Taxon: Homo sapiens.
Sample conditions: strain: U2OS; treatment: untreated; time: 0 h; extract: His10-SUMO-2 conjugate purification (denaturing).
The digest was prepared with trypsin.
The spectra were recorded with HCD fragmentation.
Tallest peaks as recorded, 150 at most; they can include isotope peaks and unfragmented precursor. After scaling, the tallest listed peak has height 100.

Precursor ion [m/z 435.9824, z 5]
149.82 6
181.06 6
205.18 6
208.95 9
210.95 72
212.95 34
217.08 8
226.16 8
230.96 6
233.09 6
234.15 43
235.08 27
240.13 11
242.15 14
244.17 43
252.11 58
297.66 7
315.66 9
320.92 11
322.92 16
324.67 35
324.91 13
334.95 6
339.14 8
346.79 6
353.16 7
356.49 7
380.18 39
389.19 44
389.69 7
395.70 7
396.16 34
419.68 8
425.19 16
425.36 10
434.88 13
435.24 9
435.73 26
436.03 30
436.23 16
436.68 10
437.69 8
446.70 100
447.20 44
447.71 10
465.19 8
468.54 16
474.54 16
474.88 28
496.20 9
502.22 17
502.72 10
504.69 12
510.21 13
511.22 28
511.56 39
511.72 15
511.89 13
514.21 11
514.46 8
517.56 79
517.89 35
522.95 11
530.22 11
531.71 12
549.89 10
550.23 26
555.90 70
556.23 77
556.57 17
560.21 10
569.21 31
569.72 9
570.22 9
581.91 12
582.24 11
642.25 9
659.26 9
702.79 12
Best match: NHSGNDERDEEDEERESK via the M+1 peak (90%)
Chemical formula: C82H127N29O41 | Explained intensity: 59% | Cleavages seen: 11 of 17 | Precursor neutral mass: 2174.876 Da (M+1 peak)
Matched peaks:
mz,ion
446.70,y7++
517.56,y12+++
556.23,y13+++ 13C
555.90,y13+++
252.11,b2
389.19,y6++
447.20,y7++ 13C
234.15,y2
380.18,y6-H2O++
517.89,y12+++ 13C
324.67,y5++
396.16,b4
569.21,b10-NH3++
474.88,y11+++ 13C
511.22,y8++
235.08,b2-NH3
556.57,y13+++ 13C2
502.22,y8-H2O++
474.54,y11+++
511.72,y8++ 13C
510.21,b5
504.69,b9-NH3++
530.22,internal ERDE
502.72,y8-H2O++ 13C
447.71,y7++ 13C2
642.25,b11++
315.66,y5-H2O++
569.72,b10-NH3++ 13C
570.22,b10-NH3++ 13C2
217.08,internal ES
339.14,b3
389.69,y6++ 13C